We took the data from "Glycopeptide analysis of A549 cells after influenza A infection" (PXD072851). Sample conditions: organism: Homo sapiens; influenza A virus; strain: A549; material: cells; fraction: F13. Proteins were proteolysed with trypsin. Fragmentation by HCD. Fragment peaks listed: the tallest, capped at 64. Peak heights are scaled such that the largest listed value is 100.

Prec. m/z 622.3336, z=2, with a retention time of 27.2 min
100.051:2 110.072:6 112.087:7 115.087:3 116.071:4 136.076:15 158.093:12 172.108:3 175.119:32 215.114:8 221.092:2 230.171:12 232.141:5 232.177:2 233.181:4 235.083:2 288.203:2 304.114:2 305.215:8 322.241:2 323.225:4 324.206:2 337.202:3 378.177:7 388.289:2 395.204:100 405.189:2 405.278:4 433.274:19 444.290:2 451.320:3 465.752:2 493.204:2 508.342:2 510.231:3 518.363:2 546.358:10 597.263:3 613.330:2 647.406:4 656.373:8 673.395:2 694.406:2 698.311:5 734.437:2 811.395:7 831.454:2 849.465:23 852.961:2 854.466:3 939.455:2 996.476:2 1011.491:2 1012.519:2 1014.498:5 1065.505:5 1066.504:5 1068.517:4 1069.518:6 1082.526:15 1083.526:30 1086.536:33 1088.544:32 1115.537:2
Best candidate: (tmtpro)-QLTSDYGR (0.99)
PTMs: a TMTpro tag on the N-terminus
Calculated mass: 1242.6529 Da
Matched intensity: 57%
Backbone bonds with an ion: 7 of 7
Source protein: Talin-1 (TLN1, Q9Y490)
Taxon: Homo sapiens
Precursor neutral mass: 1242.653 Da
Peptide ends: one end was not made by the enzyme
Order taken from the database: none
Annotated peaks:
100.051 2 ?
110.072 6 ?
112.087 7 R-NH3 immonium
115.087 3 ?
116.071 4 ?
136.076 15 Y immonium
158.093 12 y1-NH3
172.108 3 ?
175.119 32 y1
215.114 8 y2-NH3
221.092 2 int(YG)
230.171 12 ?
232.141 5 y2
232.177 2 ?
233.181 4 ?
235.083 2 ?
288.203 2 ?
304.114 2 int(TSD)
305.215 8 intact tag
322.241 2 ?
323.225 4 ?
324.206 2 ?
337.202 3 ?
378.177 7 y3-NH3
388.289 2 ?
395.204 100 y3
405.189 2 ?
405.278 4 a1
433.274 19 b1
444.290 2 ?
451.320 3 ?
465.752 2 ?
493.204 2 y4-NH3
508.342 2 ?
510.231 3 y4
518.363 2 a2
546.358 10 b2
597.263 3 y5
613.330 2 p-H2O 2+
647.406 4 b3
656.373 8 ?
673.395 2 ?
694.406 2 ?
698.311 5 y6
734.437 2 b4
811.395 7 y7
831.454 2 b5-H2O
849.465 23 b5
852.961 2 ?
854.466 3 ?
939.455 2 ?
996.476 2 ?
1011.491 2 ?
1012.519 2 b6
1014.498 5 ?
1065.505 5 ?
1066.504 5 ?
1068.517 4 ?
1069.518 6 ?
1082.526 15 ?
1083.526 30 ?
1086.536 33 ?
1088.544 32 ?
1115.537 2 ?